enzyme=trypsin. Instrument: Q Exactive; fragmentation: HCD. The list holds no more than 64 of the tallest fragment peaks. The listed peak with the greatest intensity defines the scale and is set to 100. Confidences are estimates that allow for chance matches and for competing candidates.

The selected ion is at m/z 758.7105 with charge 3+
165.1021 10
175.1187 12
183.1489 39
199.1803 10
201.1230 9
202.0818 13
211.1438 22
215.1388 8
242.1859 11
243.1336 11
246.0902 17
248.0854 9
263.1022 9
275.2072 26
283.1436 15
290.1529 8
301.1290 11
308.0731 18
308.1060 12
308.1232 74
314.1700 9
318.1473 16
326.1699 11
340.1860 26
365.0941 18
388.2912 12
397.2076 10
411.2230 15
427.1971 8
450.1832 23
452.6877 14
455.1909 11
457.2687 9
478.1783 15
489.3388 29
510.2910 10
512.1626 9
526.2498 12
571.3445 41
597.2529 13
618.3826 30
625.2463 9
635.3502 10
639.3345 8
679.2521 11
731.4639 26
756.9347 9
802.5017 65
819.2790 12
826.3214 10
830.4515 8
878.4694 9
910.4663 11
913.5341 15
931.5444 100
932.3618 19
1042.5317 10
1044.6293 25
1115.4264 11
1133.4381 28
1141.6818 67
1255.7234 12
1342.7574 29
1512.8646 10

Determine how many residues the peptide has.
20 residues long.

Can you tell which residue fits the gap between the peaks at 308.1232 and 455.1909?
The gap comes to 147.0677. The residue that fits is phenylalanine (F), residue mass 147.0684.

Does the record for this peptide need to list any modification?
Yes, the peptide bears carbamidomethylation on C5 and oxidation on M6.

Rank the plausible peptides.
SGYFC(cam)M(ox)GISNPLEAIETLKK
Estimated probability: 99%
Other contenders: none found

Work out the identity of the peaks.
275.2072 -> y(2) | 388.2912 -> y(3) | 489.3388 -> y(4) | 618.3826 -> y(5) | 731.4639 -> y(6) | 802.5017 -> y(7) | 931.5444 -> y(8) | 1044.6293 -> y(9) | 1141.6818 -> y(10) | 571.3445 -> y(10)++ | 1255.7234 -> y(11) | 1342.7574 -> y(12) | 1512.8646 -> y(14) | 756.9347 -> y(14)++ | 830.4515 -> y(15)++ | 910.4663 -> y(16)++ | 308.1232 -> b(3) | 455.1909 -> b(4) | 819.2790 -> b(7) | 932.3618 -> b(8) | 1133.4381 -> b(10) | 913.5341 -> y(8)-H2O | 457.2687 -> y(8)-H2O++ | 878.4694 -> y(16)-CH4SO++ | 1115.4264 -> b(10)-H2O | 427.1971 -> a(4) | 183.1489 -> PL-CO internal | 201.1230 -> IS internal | 202.0818 -> SN internal | 211.1438 -> PL internal | 215.1388 -> TL internal | 242.1859 -> LK internal | 243.1336 -> LE internal | 308.0731 -> C(cam)M(ox) internal | 308.1060 -> FC(cam) internal | 314.1700 -> LEA internal | 318.1473 -> M(ox)GI internal | 340.1860 -> PLE internal | 365.0941 -> C(cam)M(ox)G internal | 411.2230 -> PLEA internal | 478.1783 -> C(cam)M(ox)GI internal | 512.1626 -> FC(cam)M(ox)G internal

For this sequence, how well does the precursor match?
m/z calculated: 758.7097. Resulting error: +1.1 ppm.

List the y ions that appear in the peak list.
y2, y3, y4, y5, y6, y7, y8, y9, y10, y11, y12, y14, y15 and y16.

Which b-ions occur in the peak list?
b3, b4, b7, b8 and b10.

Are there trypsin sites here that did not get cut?
missed=1; after K19.